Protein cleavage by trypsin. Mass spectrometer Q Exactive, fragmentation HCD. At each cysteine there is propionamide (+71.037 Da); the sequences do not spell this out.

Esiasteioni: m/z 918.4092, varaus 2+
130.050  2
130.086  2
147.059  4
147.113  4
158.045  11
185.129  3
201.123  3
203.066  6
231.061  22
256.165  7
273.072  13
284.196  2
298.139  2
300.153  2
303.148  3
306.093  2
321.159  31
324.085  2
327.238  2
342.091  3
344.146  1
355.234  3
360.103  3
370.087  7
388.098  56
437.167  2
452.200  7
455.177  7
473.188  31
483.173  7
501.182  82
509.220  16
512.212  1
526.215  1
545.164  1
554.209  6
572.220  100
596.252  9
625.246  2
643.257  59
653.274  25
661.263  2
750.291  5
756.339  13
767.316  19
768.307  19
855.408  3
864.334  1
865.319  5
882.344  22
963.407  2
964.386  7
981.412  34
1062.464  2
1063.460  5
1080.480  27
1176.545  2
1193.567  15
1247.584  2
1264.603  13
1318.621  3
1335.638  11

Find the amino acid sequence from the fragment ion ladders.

Given a precursor m/z of 918.4092 and a charge of 2+, the neutral mass equals 1834.804 Da.

y series, read from the C-terminus, starting from water plus a proton (19.018):
y1 147.113: +128.095 = K
y2 321.159: +174.046 = C(+71.04)
y3 452.200: +131.041 = M
y4 509.220: +57.020 = G
y5 596.252: +87.032 = S
y6 653.274: +57.022 = G
y7 767.316: +114.042 = N
y8 882.344: +115.028 = D
y9 981.412: +99.068 = V
y10 1080.480: +99.068 = V
y11 1193.567: +113.087 = L/I
y12 1264.603: +71.036 = A
y13 1335.638: +71.035 = A
From the final y ion to the whole peptide (MH+): 500.17 = an unassigned stretch

b series, read from the N-terminus, starting from a proton (1.007):
b1 158.045: +157.038 = D with the terminal +42.01
b2 273.072: +115.027 = D
b3 388.098: +115.026 = D
b4 501.182: +113.084 = L/I
b5 572.220: +71.038 = A
b6 643.257: +71.037 = A
b7 756.339: +113.082 = L/I
b8 855.408: +99.069 = V

It matches [+42.0106]-DDDIAALVVDNGSGMCK, which is 1834.808 Da by calculation. The mass differences alone cannot distinguish L from I.

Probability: 0.99
Ion assignments:
a1	130.050
y1-NH3	130.086
y1	147.113
b1	158.045
internal-IA	185.129
internal-DD-CO	203.066
internal-DD	231.061
internal-IAA	256.165
b2	273.072
internal-ALV	284.196
internal-DIA	300.153
y2-H2O	303.148
internal-MC	306.093
y2	321.159
internal-DDI	344.146
internal-AALV	355.234
a3	360.103
b3-H2O	370.087
b3	388.098
y3	452.200
a4	473.188
b4-H2O	483.173
b4	501.182
y4	509.220
b5-H2O	554.209
b5	572.220
y5	596.252
b6-H2O	625.246
b6	643.257
y6	653.274
y7-NH3	750.291
b7	756.339
y7	767.316
b8	855.408
y8-H2O	864.334
y8-NH3	865.319
y8	882.344
y9-H2O	963.407
y9-NH3	964.386
y9	981.412
y10-H2O	1062.464
y10-NH3	1063.460
y10	1080.480
y11-NH3	1176.545
y11	1193.567
y12-NH3	1247.584
y12	1264.603
y13-NH3	1318.621
y13	1335.638